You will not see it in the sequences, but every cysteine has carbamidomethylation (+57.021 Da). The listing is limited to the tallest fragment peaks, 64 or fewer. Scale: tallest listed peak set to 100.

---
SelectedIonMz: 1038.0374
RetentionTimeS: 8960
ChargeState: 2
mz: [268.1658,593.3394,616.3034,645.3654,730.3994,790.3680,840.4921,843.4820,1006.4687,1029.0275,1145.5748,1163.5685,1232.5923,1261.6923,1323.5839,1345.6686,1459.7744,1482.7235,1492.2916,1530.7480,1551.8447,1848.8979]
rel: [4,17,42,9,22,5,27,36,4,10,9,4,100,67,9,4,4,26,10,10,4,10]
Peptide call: HTIQLHIPYLQDSPQER - 0.90
PTMs: none; Calculated mass: 2074.0596 Da; Matched intensity: 60%; Species: Pseudomonas putida; Observed mass: 2074.060 Da; Order taken from the database: H1-L5, P8-D12, S13-R17
Identified fragments: 593.3394 b5, 616.3034 y5, 730.3994 b6, 843.4820 b7, 1029.0275 precursor-H2O++, 1232.5923 y10, 1345.6686 y11, 1459.7744 b12, 1482.7235 y12

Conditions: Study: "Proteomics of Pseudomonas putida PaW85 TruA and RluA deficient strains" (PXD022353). Origin (species): Pseudomonas putida KT2440. Experimental condition: strain: PaW85 (KT2440 isogenic); material: whole cells; genotype: wild type; medium: M9 glucose + casamino acids; time: mid-log phase. Digestion enzyme: trypsin. Note that the instrument was LTQ Orbitrap XL.